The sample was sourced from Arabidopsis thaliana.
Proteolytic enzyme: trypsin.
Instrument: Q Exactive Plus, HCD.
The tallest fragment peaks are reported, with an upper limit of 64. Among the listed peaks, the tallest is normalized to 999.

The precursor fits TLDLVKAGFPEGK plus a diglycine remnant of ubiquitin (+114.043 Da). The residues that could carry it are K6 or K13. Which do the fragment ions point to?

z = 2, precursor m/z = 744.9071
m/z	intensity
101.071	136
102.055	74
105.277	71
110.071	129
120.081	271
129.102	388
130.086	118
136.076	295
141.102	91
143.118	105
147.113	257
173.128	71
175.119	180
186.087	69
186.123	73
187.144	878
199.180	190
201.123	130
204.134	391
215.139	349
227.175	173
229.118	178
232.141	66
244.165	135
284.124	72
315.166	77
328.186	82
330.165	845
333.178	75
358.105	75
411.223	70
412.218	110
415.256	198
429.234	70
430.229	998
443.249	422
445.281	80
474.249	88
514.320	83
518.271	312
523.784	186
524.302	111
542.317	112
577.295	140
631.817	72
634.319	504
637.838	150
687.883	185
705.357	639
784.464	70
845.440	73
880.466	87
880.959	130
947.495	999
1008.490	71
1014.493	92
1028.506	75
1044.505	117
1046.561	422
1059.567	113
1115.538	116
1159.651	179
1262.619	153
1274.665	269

The peptide is TLDLVK[GG]AGFPEGK; the site is K6. There is a fit between y4 at 430.229, y6 at 634.319 and y7 at 705.357 and K6, and none between y4 at 430.229, y6 at 634.319 and y7 at 705.357 and K13.

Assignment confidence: confident
Assigned peaks: 947.495 = y8, 430.229 = y4, 187.144 = a2, 330.165 = b3, 705.357 = y7, 634.319 = y6, 443.249 = b4, 1046.561 = y9, 204.134 = y2, 129.102 = y1-H2O, 215.139 = b2, 518.271 = int. K[GG]AGF, 120.081 = immonium F, 1274.665 = y11, 147.113 = y1, 415.256 = a4, 523.784 = y9²⁺, 1159.651 = y10, 229.118 = int. LD, 637.838 = y11²⁺, 577.295 = y5, 201.123 = int. LD-CO, 130.086 = y1-NH3, 542.317 = b5, 524.302 = b5-H2O, 412.218 = y4-H2O, 474.249 = y8²⁺, 514.320 = a5, 328.186 = int. DLV, 315.166 = y3-H2O, 333.178 = y3, 102.055 = immonium E, 186.123 = y2-H2O, 284.124 = int. PEG, 784.464 = b6